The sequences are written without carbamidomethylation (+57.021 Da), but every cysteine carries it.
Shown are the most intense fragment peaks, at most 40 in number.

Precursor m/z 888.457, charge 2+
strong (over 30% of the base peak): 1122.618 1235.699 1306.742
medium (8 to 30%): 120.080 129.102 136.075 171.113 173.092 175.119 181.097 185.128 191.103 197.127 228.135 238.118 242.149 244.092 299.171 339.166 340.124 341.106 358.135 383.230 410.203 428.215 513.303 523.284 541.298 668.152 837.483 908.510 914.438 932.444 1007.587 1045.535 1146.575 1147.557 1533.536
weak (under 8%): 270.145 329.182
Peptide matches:
  AGIEGLDEFLTGPTAIAT [0.90]
Mods: none
Theoretical neutral mass: 1774.8989 Da
Bonds covered: 7 of 17
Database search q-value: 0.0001
Organism: Staphylococcus aureus
Neutral mass: 1774.899 Da
Residues whose order the peaks leave open: A1-I3, E4-G5, D7-F9, G12-I16, A17-T18
Annotated peaks:
mz,ion
120.08,immonium F
173.09,y2-H2O
191.10,y2
242.15,b3
270.15,int(PTA)
383.23,int(PTAI)
410.20,b5-H2O
428.22,b5
513.30,a6
523.28,b6-H2O
541.30,b6
914.44,b9-H2O
932.44,b9
1045.54,b10
1146.58,b11

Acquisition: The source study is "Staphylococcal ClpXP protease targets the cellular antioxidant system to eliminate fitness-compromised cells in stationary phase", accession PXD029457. The sample material stems from Staphylococcus aureus. The peptides come from proteins digested with trypsin. Note that the instrument was Orbitrap Fusion Lumos.